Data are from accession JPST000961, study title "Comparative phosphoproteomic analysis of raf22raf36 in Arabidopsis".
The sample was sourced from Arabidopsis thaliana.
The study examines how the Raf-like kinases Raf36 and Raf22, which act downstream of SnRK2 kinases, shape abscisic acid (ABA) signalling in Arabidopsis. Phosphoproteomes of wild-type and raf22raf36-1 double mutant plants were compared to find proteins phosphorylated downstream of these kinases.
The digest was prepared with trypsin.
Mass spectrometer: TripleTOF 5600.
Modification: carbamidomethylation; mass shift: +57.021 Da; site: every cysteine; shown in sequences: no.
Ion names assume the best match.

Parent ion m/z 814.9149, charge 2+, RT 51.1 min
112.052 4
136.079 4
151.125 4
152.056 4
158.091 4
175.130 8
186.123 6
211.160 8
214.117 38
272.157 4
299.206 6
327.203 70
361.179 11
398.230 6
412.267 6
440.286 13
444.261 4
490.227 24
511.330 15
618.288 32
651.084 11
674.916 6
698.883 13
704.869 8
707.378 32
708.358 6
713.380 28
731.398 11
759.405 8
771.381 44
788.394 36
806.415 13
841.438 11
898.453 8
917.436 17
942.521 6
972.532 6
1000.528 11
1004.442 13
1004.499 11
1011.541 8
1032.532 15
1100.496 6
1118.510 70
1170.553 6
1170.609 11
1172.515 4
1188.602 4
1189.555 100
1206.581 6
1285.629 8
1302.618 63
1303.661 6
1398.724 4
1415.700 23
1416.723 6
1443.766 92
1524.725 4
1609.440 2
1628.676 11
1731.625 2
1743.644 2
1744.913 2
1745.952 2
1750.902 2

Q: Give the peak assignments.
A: 1189.555 is y11, 1118.510 is y10, 327.203 is b3, 1302.618 is y12, 214.117 is b2, 788.394 is y7, 618.288 is y5, 490.227 is y4, 1415.700 is y13, 917.436 is y8, 511.330 is b5, 440.286 is b4, 806.415 is p-NH3++, 361.179 is y3, 841.438 is b8, 898.453 is b9, 1011.541 is b10, 186.123 is a2, 299.206 is a3, 708.358 is y13++, 1100.496 is y10-H2O, 158.091 is y1-NH3, 1172.515 is y11-NH3

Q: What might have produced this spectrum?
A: NVIIANSEGIQEADR (near certain, 99%)